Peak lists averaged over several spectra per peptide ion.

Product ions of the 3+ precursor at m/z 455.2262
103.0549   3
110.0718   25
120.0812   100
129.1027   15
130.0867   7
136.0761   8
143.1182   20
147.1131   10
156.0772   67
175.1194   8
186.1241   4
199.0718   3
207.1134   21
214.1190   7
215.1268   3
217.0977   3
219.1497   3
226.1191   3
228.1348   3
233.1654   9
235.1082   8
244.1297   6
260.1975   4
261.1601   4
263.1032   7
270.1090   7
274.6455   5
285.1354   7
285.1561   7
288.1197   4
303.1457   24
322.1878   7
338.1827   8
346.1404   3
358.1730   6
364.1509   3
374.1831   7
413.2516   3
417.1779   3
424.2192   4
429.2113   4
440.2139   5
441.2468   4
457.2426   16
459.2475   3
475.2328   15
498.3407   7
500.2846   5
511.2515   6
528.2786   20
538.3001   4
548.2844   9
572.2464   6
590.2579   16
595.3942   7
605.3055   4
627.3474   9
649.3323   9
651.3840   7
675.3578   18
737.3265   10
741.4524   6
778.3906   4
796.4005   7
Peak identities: y1 +H 156.0772; y2 +F 303.1457; y3 +A 374.1831; y4 +T 475.2328; y5 +D 590.2579; y6 +F 737.3265; b2 +DK 244.1297; b3 +N 358.1730; b4 +V 457.2426; b5 +A 528.2786; b6 +V 627.3474; y2-H2O 285.1354; y5-H2O 572.2464; b2-H2O 226.1191; b4-NH3 440.2139; b5-NH3 511.2515; a5 500.2846; int(NV-CO) 186.1241; int(NV) 214.1190; int(FD-CO) 235.1082; int(FD) 263.1032; int(DTA-H2O) 270.1090; int(NVA) 285.1561; int(DTA) 288.1197; int(FDT-H2O) 346.1404; int(FDT) 364.1509; int(KNVA) 413.2516; immonium H 110.0718; immonium F 120.0812
Putative IDs:
  DKNVAVFDTAFH (very strong)
Order not shown by the fragments: D1-K2

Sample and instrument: Species sampled: Escherichia coli. Fragmentation technique: HCD.